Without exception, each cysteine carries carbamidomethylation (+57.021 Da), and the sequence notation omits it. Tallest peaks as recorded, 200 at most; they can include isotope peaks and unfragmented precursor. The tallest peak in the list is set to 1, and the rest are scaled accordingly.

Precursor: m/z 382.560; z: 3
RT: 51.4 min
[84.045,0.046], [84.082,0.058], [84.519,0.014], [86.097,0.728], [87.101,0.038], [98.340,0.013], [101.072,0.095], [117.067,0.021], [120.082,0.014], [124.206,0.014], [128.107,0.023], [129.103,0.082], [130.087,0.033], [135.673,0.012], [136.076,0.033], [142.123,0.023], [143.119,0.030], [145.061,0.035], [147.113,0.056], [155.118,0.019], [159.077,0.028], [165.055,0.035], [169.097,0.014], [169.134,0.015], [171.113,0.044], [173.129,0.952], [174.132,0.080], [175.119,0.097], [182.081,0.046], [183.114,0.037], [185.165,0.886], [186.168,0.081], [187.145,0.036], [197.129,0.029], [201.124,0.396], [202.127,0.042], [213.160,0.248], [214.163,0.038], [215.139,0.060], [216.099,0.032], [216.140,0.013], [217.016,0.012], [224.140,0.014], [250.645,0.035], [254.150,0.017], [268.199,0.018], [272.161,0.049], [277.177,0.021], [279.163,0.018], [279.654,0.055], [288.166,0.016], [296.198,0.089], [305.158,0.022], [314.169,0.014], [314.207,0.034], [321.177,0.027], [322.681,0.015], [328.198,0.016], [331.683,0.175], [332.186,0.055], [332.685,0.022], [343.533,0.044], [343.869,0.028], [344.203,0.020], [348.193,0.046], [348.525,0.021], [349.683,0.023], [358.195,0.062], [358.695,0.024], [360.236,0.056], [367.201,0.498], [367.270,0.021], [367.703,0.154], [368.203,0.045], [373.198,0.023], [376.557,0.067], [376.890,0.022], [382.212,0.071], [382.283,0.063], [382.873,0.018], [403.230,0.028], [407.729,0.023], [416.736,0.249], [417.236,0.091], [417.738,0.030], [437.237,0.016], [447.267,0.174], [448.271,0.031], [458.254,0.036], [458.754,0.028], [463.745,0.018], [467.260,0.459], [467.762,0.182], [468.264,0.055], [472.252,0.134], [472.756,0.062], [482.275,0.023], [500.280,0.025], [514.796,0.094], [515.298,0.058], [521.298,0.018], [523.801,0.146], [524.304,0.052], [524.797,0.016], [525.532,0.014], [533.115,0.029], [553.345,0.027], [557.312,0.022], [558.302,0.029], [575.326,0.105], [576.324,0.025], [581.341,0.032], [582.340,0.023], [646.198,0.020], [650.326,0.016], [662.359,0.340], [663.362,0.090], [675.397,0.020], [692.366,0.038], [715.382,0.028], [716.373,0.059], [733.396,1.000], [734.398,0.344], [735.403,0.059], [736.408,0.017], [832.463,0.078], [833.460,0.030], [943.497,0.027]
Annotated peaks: 175.119 -> y1 | 360.236 -> y3 | 447.267 -> y4 | 224.140 -> y4++ | 575.326 -> y5 | 288.166 -> y5++ | 662.359 -> y6 | 331.683 -> y6++ | 733.396 -> y7 | 367.201 -> y7++ | 832.463 -> y8 | 416.736 -> y8++ | 467.260 -> y9++ | 523.801 -> y10++ | 213.160 -> b2 | 314.207 -> b3 | 557.312 -> y5-H2O | 558.302 -> y5-NH3 | 279.163 -> y5-H2O++ | 279.654 -> y5-NH3++ | 322.681 -> y6-H2O++ | 715.382 -> y7-H2O | 716.373 -> y7-NH3 | 358.195 -> y7-H2O++ | 407.729 -> y8-H2O++ | 458.254 -> y9-H2O++ | 514.796 -> y10-H2O++ | 296.198 -> b3-H2O | 185.165 -> a2 | 376.557 -> parent-H2O+++ | 117.067 -> internal SG-CO | 143.119 -> internal VA-CO | 145.061 -> internal SG | 159.077 -> internal AS | 171.113 -> internal VA | 173.129 -> internal TV-CO | 183.114 -> internal TV-H2O | 187.145 -> internal LT-CO | 197.129 -> internal LT-H2O | 201.124 -> internal TV | 215.139 -> internal LT | 216.099 -> internal SQ | 254.150 -> internal TVA-H2O | 272.161 -> internal TVA | 84.045 -> imm(Q-NH3) | 84.082 -> imm(K-NH3) | 86.097 -> imm(L/I) | 101.072 -> imm(Q) | 87.101 -> imm(L/I) isotope | 174.132 -> internal TV-CO isotope | 186.168 -> a2 isotope | 202.127 -> internal TV isotope | 214.163 -> b2 isotope | 216.140 -> internal LT isotope | 332.186 -> y6++ isotope | 332.685 -> y6++ 2nd isotope | 358.695 -> y7-H2O++ isotope | 367.703 -> y7++ isotope | 368.203 -> y7++ 2nd isotope | 376.890 -> parent-H2O+++ isotope | 417.236 -> y8++ isotope | 417.738 -> y8++ 2nd isotope | 448.271 -> y4 isotope | 458.754 -> y9-H2O++ isotope | 467.762 -> y9++ isotope | 468.264 -> y9++ 2nd isotope | 515.298 -> y10-H2O++ isotope | 524.304 -> y10++ isotope | 663.362 -> y6 isotope | 734.398 -> y7 isotope | 735.403 -> y7 2nd isotope | 736.408 -> y7 3rd isotope | 833.460 -> y8 isotope
Proposed peptide: VLTVASQSGKR - very high
Chemical formula: C48H88N16O16; Calculated mass: 1144.6564 Da; Intensity explained: 86%; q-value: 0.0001; Source protein: Enhancer of mRNA-decapping protein 3 (EDC3, P39998); Position in protein: 59-69; Residues whose order the peaks leave open: G9-K10

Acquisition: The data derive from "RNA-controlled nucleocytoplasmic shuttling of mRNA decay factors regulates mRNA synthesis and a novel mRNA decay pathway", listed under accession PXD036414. Taxon: Saccharomyces cerevisiae. The sample: treatment: anti-FLAG pull-down (bait Xrn1-FLAG); extract: SDS-PAGE in-gel tryptic digest. Protease used: trypsin. Acquisition details: instrument Q Exactive, fragmentation HCD.